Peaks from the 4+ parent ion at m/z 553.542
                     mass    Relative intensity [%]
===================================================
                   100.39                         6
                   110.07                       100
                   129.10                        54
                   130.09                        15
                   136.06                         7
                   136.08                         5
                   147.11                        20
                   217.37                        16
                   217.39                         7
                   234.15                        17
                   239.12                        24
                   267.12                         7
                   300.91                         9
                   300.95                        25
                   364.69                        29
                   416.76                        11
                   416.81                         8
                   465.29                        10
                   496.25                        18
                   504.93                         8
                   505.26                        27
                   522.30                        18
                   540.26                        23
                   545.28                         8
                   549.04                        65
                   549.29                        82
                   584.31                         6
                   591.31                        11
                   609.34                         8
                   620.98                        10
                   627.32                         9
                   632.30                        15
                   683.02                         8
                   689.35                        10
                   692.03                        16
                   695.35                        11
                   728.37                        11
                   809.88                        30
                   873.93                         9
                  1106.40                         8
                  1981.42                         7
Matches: {"HTIIKPAQQAEEHHEEVSK": "99%"}
Elemental formula: C95H151N29O32
Cleavages seen: 9 of 18
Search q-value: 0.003
Protein match: DUF3042 family protein (KII88_07185, A0AB35G150)
Location: 28-46
Taxon: Leuconostoc gelidum
Residues the ladder does not order: P6-E11, E12-H13, E15-V17
Peak annotations: 110.07: H immonium; 129.10: y1-H2O; 130.09: y1-NH3; 147.11: y1; 234.15: y2; 239.12: b2; 364.69: y6(2+); 465.29: b4; 540.26: y14(3+); 549.04: precursor-H2O(4+); 549.29: precursor-NH3(4+); 591.31: y5; 609.34: b11(2+); 692.03: y18(3+); 728.37: y6; 809.88: y14(2+); 873.93: y15(2+)

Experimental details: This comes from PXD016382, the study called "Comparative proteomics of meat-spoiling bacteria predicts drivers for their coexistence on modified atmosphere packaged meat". Conditions of this sample: material: bacterial cells; medium: meat simulation medium; time: exponential growth phase. The protease used was trypsin. Acquisition details: instrument Q Exactive HF-X, fragmentation HCD.